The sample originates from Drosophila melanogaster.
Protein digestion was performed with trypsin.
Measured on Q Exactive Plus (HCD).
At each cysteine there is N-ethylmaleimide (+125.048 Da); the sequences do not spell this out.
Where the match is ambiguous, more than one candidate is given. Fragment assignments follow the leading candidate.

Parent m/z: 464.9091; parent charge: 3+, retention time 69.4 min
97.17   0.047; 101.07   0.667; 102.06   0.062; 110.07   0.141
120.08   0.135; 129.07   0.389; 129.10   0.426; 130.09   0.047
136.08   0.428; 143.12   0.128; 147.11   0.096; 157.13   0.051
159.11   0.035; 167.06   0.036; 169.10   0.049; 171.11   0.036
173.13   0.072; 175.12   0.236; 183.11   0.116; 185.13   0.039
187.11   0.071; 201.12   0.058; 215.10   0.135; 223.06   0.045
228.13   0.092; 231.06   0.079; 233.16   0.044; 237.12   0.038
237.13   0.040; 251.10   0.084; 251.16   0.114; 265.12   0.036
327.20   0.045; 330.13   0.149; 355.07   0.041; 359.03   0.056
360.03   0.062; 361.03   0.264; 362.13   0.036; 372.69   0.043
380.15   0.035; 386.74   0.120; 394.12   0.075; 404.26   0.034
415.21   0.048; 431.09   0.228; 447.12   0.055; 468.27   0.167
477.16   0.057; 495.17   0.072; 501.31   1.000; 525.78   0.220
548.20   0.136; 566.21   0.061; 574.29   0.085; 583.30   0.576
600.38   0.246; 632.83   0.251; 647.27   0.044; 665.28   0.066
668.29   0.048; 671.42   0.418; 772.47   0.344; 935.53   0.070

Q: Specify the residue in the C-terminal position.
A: Arginine (R)

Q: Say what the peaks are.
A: 175.12 -> y1 +R; 404.26 -> y3 +TK; 501.31 -> y4 +P; 251.16 -> y4++; 600.38 -> y5 +V; 671.42 -> y6 +A; 772.47 -> y7 +T; 386.74 -> y7++; 935.53 -> y8 +Y; 468.27 -> y8++; 525.78 -> y9++ +D; 583.30 -> y10++ +D; 632.83 -> y11++ +V; 129.07 -> b2 +GA; 228.13 -> b3 +V; 574.29 -> y10-H2O++; 101.07 -> a2; 143.12 -> internal AV-CO; 171.11 -> internal AV; 187.11 -> internal VD-CO; 215.10 -> internal VD; 231.06 -> internal DD; 237.12 -> internal YT-CO; 265.12 -> internal YT; 327.20 -> internal PTK; 330.13 -> internal VDD; 362.13 -> internal DYT-H2O; 380.15 -> internal DYT; 394.12 -> internal DDY; 495.17 -> internal DDYT; 136.08 -> Imm-Y

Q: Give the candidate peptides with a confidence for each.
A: GAVDDYTAVPTKR
Confidence: 99%

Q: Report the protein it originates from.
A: RE24907p (Saf-B, Q8IGV1), residues 759 to 771.

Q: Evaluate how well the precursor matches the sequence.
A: We calculate m/z 464.9088, so the error is +0.7 ppm.